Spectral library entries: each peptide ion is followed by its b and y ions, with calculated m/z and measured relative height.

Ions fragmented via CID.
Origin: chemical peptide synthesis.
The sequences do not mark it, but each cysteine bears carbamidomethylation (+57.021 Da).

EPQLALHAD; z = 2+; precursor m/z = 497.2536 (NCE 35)
205.082 ; intensité 4 (y2)
342.141 ; intensité 72 (y3)
355.161 ; intensité 3 (b3)
384.206 ; intensité 22 (y7++)
395.216 ; intensité 2 (b7++)
430.735 ; intensité 4 (b8++)
432.732 ; intensité 3 (y8++)
455.225 ; intensité 84 (y4)
468.245 ; intensité 4 (b4)
526.262 ; intensité 100 (y5)
639.346 ; intensité 22 (y6)
652.366 ; intensité 3 (b6)
767.405 ; intensité 2 (y7)

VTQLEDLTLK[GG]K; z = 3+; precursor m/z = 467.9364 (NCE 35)
147.113 ; intensité 3 (y1)
201.123 ; intensité 40 (b2)
251.671 ; intensité 9 (y3++)
302.195 ; intensité 31 (y4++)
329.182 ; intensité 8 (b3)
358.737 ; intensité 17 (y5++)
389.251 ; intensité 51 (y2)
416.250 ; intensité 12 (y6++)
442.266 ; intensité 23 (b4)
480.772 ; intensité 10 (y7++)
502.335 ; intensité 81 (y3)
537.314 ; intensité 49 (y8++)
571.309 ; intensité 17 (b5)
601.343 ; intensité 100 (y9++)
603.382 ; intensité 84 (y4)
628.348 ; intensité 4 (b10++)
651.867 ; intensité 58 (y10++)
686.336 ; intensité 46 (b6)
716.466 ; intensité 5 (y5)
799.420 ; intensité 19 (b7)
831.493 ; intensité 5 (y6)
900.467 ; intensité 4 (b8)
960.536 ; intensité 2 (y7)

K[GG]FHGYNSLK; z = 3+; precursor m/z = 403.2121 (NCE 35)
130.602 ; intensité 14 (y2++)
147.113 ; intensité 24 (y1)
174.118 ; intensité 1 (y3++)
231.140 ; intensité 2 (y4++)
260.197 ; intensité 6 (y2)
264.140 ; intensité 34 (b3++)
292.651 ; intensité 13 (b4++)
312.671 ; intensité 6 (y5++)
347.229 ; intensité 15 (y3)
374.182 ; intensité 5 (b5++)
390.214 ; intensité 16 (b2)
409.711 ; intensité 100 (y7++)
431.204 ; intensité 7 (b6++)
461.272 ; intensité 49 (y4)
474.720 ; intensité 35 (b7++)
483.246 ; intensité 81 (y8++)
527.273 ; intensité 12 (b3)
531.262 ; intensité 34 (b8++)
584.294 ; intensité 4 (b4)
624.335 ; intensité 18 (y5)
681.357 ; intensité 94 (y6)
747.357 ; intensité 1 (b5)
818.416 ; intensité 17 (y7)
861.400 ; intensité 1 (b6)
948.432 ; intensité 7 (b7)
965.484 ; intensité 17 (y8)

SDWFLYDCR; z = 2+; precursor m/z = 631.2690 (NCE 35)
335.150 ; intensité 13 (y2)
389.146 ; intensité 18 (b3)
450.177 ; intensité 31 (y3)
530.239 ; intensité 42 (y7++)
536.214 ; intensité 41 (b4)
587.753 ; intensité 2 (y8++)
613.240 ; intensité 100 (y4)
649.298 ; intensité 40 (b5)
726.324 ; intensité 50 (y5)
812.361 ; intensité 23 (b6)
873.392 ; intensité 38 (y6)
927.388 ; intensité 7 (b7)
1059.472 ; intensité 5 (y7)
1087.419 ; intensité 2 (b8)

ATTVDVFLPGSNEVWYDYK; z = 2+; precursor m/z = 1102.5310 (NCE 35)
425.203 ; intensité 1 (y3)
587.304 ; intensité 2 (b6)
588.266 ; intensité 4 (y4)
734.372 ; intensité 3 (b7)
774.346 ; intensité 9 (y5)
847.456 ; intensité 13 (b8)
873.414 ; intensité 2 (y6)
1001.530 ; intensité 1 (b10)
1116.500 ; intensité 2 (y8)
1203.532 ; intensité 2 (y9)
1260.553 ; intensité 3 (y10)
1331.648 ; intensité 1 (b13)
1357.606 ; intensité 100 (y11)
1430.716 ; intensité 5 (b14)
1470.690 ; intensité 16 (y12)
1616.796 ; intensité 3 (b15)
1617.758 ; intensité 13 (y13)
1716.827 ; intensité 2 (y14)
1779.859 ; intensité 2 (b16)
1831.854 ; intensité 2 (y15)
1894.886 ; intensité 2 (b17)

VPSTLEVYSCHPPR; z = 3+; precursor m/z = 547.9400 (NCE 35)
197.128 ; intensité 6 (b2)
369.224 ; intensité 11 (y3)
458.708 ; intensité 6 (y7++)
498.292 ; intensité 3 (b5)
506.283 ; intensité 3 (y4)
508.243 ; intensité 9 (y8++)
572.764 ; intensité 17 (y9++)
627.335 ; intensité 3 (b6)
629.306 ; intensité 17 (y10++)
637.298 ; intensité 9 (b11++)
679.830 ; intensité 20 (y11++)
723.346 ; intensité 100 (y12++)
753.346 ; intensité 3 (y6)
771.872 ; intensité 69 (y13++)

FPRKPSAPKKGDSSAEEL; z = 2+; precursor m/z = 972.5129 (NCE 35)
401.230 ; intensité 11 (b3)
529.325 ; intensité 27 (b4)
569.348 ; intensité 8 (b10++)
597.859 ; intensité 2 (b11++)
626.377 ; intensité 2 (b5)
635.288 ; intensité 5 (y6)
655.372 ; intensité 25 (b12++)
659.828 ; intensité 3 (y13++)
698.888 ; intensité 6 (b13++)
708.354 ; intensité 2 (y14++)
713.409 ; intensité 3 (b6)
742.404 ; intensité 6 (b14++)
777.923 ; intensité 24 (b15++)
784.446 ; intensité 54 (b7)
807.337 ; intensité 9 (y8)
842.444 ; intensité 73 (b16++)
850.452 ; intensité 37 (y16++)
881.499 ; intensité 3 (b8)
898.979 ; intensité 31 (y17++)
906.966 ; intensité 100 (b17++)
935.432 ; intensité 25 (y9)
1009.594 ; intensité 34 (b9)
1063.527 ; intensité 5 (y10)
1137.689 ; intensité 61 (b10)
1160.579 ; intensité 36 (y11)
1194.711 ; intensité 10 (b11)
1231.616 ; intensité 9 (y12)
1309.738 ; intensité 69 (b12)
1318.649 ; intensité 3 (y13)
1396.770 ; intensité 2 (b13)
1415.701 ; intensité 26 (y14)
1543.796 ; intensité 11 (y15)
1699.897 ; intensité 2 (y16)

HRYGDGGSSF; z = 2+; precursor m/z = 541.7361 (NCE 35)
166.086 ; intensité 9 (y1)
253.118 ; intensité 27 (y2)
294.167 ; intensité 39 (b2)
315.143 ; intensité 8 (b5++)
340.150 ; intensité 3 (y3)
343.654 ; intensité 4 (b6++)
372.165 ; intensité 8 (b7++)
415.681 ; intensité 41 (b8++)
454.193 ; intensité 29 (y5)
457.231 ; intensité 10 (b3)
459.197 ; intensité 90 (b9++)
514.252 ; intensité 16 (b4)
569.220 ; intensité 4 (y6)
626.242 ; intensité 7 (y7)
629.279 ; intensité 100 (b5)
686.300 ; intensité 11 (b6)
743.322 ; intensité 12 (b7)
789.305 ; intensité 40 (y8)
830.354 ; intensité 14 (b8)
917.386 ; intensité 6 (b9)
945.406 ; intensité 20 (y9)

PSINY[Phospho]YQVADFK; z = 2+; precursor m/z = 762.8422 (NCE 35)
294.181 ; intensité 74 (y2)
298.176 ; intensité 5 (b3)
409.208 ; intensité 29 (y3)
412.219 ; intensité 9 (b4)
480.245 ; intensité 65 (y4)
557.236 ; intensité 1 (y8++)
579.314 ; intensité 43 (y5)
614.258 ; intensité 11 (y9++)
655.249 ; intensité 36 (b5)
670.800 ; intensité 44 (y10++)
707.372 ; intensité 30 (y6)
714.316 ; intensité 17 (y11++)
818.312 ; intensité 17 (b6)
870.436 ; intensité 72 (y7)
946.371 ; intensité 31 (b7)
1045.439 ; intensité 44 (b8)
1113.465 ; intensité 38 (y8)
1116.476 ; intensité 25 (b9)
1227.508 ; intensité 85 (y9)
1231.503 ; intensité 100 (b10)
1340.592 ; intensité 20 (y10)
1378.572 ; intensité 7 (b11)
1427.624 ; intensité 14 (y11)

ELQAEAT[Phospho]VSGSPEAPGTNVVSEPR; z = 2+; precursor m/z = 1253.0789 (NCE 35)
488.246 ; intensité 7 (y4)
571.272 ; intensité 2 (b5)
587.315 ; intensité 5 (y5)
642.309 ; intensité 2 (b6)
686.383 ; intensité 2 (y6)
800.426 ; intensité 5 (y7)
901.474 ; intensité 2 (y8)
922.392 ; intensité 4 (b8)
958.495 ; intensité 2 (y9)
1009.424 ; intensité 3 (b9)
1055.548 ; intensité 100 (y10)
1066.445 ; intensité 1 (b10)
1067.986 ; intensité 2 (y21++)
1126.585 ; intensité 19 (y11)
1153.477 ; intensité 7 (b11)
1188.558 ; intensité 2 (y23++)
1352.680 ; intensité 78 (y13)
1379.573 ; intensité 2 (b13)
1439.713 ; intensité 6 (y14)
1450.610 ; intensité 8 (b14)
1496.734 ; intensité 16 (y15)
1583.766 ; intensité 50 (y16)
1682.834 ; intensité 3 (y17)
1863.848 ; intensité 3 (y18)
1918.843 ; intensité 2 (b19)
1934.885 ; intensité 2 (y19)

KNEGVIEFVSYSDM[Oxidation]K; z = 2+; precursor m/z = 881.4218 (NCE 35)
294.148 ; intensité 31 (y2)
372.188 ; intensité 14 (b3)
409.175 ; intensité 6 (y3)
429.209 ; intensité 3 (b4)
496.207 ; intensité 22 (y4)
528.278 ; intensité 28 (b5)
617.787 ; intensité 3 (y10++)
641.362 ; intensité 36 (b6)
659.271 ; intensité 25 (y5)
667.321 ; intensité 6 (y11++)
677.338 ; intensité 3 (b12++)
734.851 ; intensité 6 (b13++)
746.303 ; intensité 100 (y6)
760.353 ; intensité 3 (y13++)
770.404 ; intensité 42 (b7)
808.369 ; intensité 17 (b14++)
817.374 ; intensité 25 (y14++)
845.371 ; intensité 44 (y7)
917.473 ; intensité 22 (b8)
992.439 ; intensité 67 (y8)
1016.541 ; intensité 75 (b9)
1103.573 ; intensité 25 (b10)
1121.482 ; intensité 78 (y9)
1234.566 ; intensité 83 (y10)
1266.636 ; intensité 22 (b11)
1333.634 ; intensité 6 (y11)
1353.668 ; intensité 11 (b12)
1390.656 ; intensité 42 (y12)
1468.695 ; intensité 100 (b13)
1519.698 ; intensité 19 (y13)
1615.731 ; intensité 8 (b14)
1633.741 ; intensité 22 (y14)

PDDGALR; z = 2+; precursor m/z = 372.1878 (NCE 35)
175.119 ; intensité 8 (y1)
208.634 ; intensité 1 (y4++)
213.087 ; intensité 31 (b2)
266.148 ; intensité 1 (y5++)
288.203 ; intensité 6 (y2)
328.114 ; intensité 22 (b3)
359.240 ; intensité 5 (y3)
385.135 ; intensité 1 (b4)
416.262 ; intensité 32 (y4)
456.173 ; intensité 3 (b5)
531.289 ; intensité 100 (y5)
569.257 ; intensité 2 (b6)
646.315 ; intensité 73 (y6)

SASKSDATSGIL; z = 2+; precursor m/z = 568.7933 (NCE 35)
245.186 ; intensité 4 (y2)
302.207 ; intensité 4 (y3)
374.203 ; intensité 9 (b4)
389.239 ; intensité 6 (y4)
418.193 ; intensité 2 (b9++)
446.704 ; intensité 9 (b10++)
461.235 ; intensité 2 (b5)
489.759 ; intensité 59 (y10++)
490.287 ; intensité 26 (y5)
503.246 ; intensité 100 (b11++)
525.277 ; intensité 25 (y11++)
561.324 ; intensité 3 (y6)
576.262 ; intensité 1 (b6)
647.299 ; intensité 8 (b7)
676.351 ; intensité 2 (y7)
748.347 ; intensité 10 (b8)
763.383 ; intensité 3 (y8)
835.379 ; intensité 3 (b9)
892.401 ; intensité 35 (b10)
978.510 ; intensité 3 (y10)
1005.485 ; intensité 5 (b11)

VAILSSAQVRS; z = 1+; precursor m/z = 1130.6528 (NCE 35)
361.219 ; intensité 2 (y3)
397.281 ; intensité 2 (b4)
484.313 ; intensité 2 (b5)
489.278 ; intensité 2 (y4)
560.315 ; intensité 5 (y5)
571.345 ; intensité 2 (b6)
642.382 ; intensité 7 (b7)
647.347 ; intensité 6 (y6)
734.379 ; intensité 9 (y7)
770.441 ; intensité 11 (b8)
847.463 ; intensité 4 (y8)
869.509 ; intensité 14 (b9)
960.547 ; intensité 3 (y9)
1025.610 ; intensité 100 (b10)
1031.584 ; intensité 3 (y10)